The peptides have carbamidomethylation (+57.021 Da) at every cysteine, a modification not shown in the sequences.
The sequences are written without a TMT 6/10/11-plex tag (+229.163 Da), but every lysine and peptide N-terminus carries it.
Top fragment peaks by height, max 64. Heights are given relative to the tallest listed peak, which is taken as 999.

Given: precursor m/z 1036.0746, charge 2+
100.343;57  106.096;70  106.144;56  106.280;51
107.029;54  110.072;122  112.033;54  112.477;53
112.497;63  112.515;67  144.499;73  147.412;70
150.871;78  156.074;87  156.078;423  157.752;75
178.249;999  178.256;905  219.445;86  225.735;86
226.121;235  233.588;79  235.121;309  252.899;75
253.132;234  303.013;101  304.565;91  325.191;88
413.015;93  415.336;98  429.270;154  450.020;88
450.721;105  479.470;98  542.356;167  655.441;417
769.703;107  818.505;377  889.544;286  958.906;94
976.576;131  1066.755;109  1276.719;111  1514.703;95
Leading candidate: QALLYASTQAFPQVAPH - 0.99
Mass error: +11.8 ppm
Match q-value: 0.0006
Peptide ends: one end was not made by the enzyme
Stretches of unproven order: Q1-A2, T8-A10, F11-A15
Fragment matches:
mz,ion
156.078,y1 +H
253.132,y2 +P
429.270,b2 +QA
542.356,b3 +L
655.441,b4 +L
818.505,b5 +Y
889.544,b6 +A
976.576,b7 +S
1276.719,b10 +TQA
235.121,y2-H2O
325.191,int PQV
110.072,imm. H

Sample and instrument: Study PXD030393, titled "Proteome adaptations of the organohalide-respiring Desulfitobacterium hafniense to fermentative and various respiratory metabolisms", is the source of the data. Source organism: Desulfitobacterium hafniense DCB-2. The sample: strain: DCB-2; material: cells; extract: OFF-Gel peptide fraction; fraction: 10. Peptides were produced with trypsin as the protease. Instrument: Orbitrap Fusion Lumos; fragmentation: HCD.